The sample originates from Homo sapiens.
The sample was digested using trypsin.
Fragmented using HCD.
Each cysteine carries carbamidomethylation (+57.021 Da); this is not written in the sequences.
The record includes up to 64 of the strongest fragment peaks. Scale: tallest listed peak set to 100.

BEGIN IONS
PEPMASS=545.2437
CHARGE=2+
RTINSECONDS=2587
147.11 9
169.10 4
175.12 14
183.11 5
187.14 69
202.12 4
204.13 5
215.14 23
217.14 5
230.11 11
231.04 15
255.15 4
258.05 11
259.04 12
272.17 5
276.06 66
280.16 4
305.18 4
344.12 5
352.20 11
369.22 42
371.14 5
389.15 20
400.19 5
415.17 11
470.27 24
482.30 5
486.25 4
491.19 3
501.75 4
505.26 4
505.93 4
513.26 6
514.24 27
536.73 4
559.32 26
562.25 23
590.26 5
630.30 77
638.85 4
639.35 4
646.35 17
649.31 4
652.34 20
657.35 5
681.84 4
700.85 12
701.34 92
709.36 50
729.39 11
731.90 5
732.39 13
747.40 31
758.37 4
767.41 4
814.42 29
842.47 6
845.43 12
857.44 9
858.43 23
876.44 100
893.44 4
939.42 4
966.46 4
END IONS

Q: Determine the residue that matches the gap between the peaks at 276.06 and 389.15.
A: The match is leucine or isoleucine (L/I): gap 113.09, residue mass 113.08.

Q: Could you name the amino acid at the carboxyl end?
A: It is arginine (R).

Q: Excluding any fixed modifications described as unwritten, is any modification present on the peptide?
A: Yes. What should be reported: deamidation on N2.

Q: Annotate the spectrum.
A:
175.12: y1
272.17: y2
369.22: y3
470.27: y4
630.30: y5
701.34: y6
814.42: y7
276.06: b2
389.15: b3
255.15: y2-NH3
352.20: y3-NH3
258.05: b2-H2O
259.04: b2-NH3
371.14: b3-H2O
536.73: precursor-NH3^2+

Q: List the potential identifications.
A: CN[+0.9840]LACTPPR
Probability: 0.99

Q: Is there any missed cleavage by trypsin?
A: The peptide contains none.